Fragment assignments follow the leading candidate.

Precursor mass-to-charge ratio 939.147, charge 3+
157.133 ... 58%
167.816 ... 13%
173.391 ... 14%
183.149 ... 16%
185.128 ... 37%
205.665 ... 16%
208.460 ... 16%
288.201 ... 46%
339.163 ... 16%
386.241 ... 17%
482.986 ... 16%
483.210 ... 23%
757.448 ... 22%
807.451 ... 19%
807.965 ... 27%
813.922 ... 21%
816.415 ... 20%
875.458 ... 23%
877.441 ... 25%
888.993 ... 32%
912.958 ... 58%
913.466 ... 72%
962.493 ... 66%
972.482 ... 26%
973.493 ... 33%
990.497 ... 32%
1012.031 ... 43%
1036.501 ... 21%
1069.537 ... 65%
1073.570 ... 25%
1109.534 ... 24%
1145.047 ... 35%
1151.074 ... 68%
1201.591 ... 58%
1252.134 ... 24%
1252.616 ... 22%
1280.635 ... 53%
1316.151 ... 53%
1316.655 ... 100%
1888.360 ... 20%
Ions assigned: 157.133 = a2 | 185.128 = b2 | 288.201 = y2 | 877.441 = y15²⁺ | 912.958 = y16²⁺ | 913.466 = y16²⁺ isotope | 962.493 = y17²⁺ | 973.493 = b10-H2O | 1012.031 = y18²⁺ | 1069.537 = y19²⁺ | 1151.074 = y20²⁺ | 1201.591 = y21²⁺ | 1252.134 = y22²⁺ | 1280.635 = y23²⁺ | 1316.151 = y24²⁺ | 1316.655 = y24²⁺ isotope
Leading candidate: AIAGTTYDVVAQFVGYTAEDALRDIR
Posterior probability: 90%
Mods: none
Matched intensity: 63%
Bond coverage: 11 of 25
From protein: SDR family oxidoreductase (WMQ36_17300, A0ABV1D8M0)
Residues: 57-82
Species: Enterocloster hominis

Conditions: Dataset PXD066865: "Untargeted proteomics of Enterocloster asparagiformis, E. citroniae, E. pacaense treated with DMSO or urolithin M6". Recorded for this sample: material: cell lysate; treatment: vehicle (DMSO); time: 4 h. Cleavage enzyme: trypsin. Spectra from Orbitrap Fusion.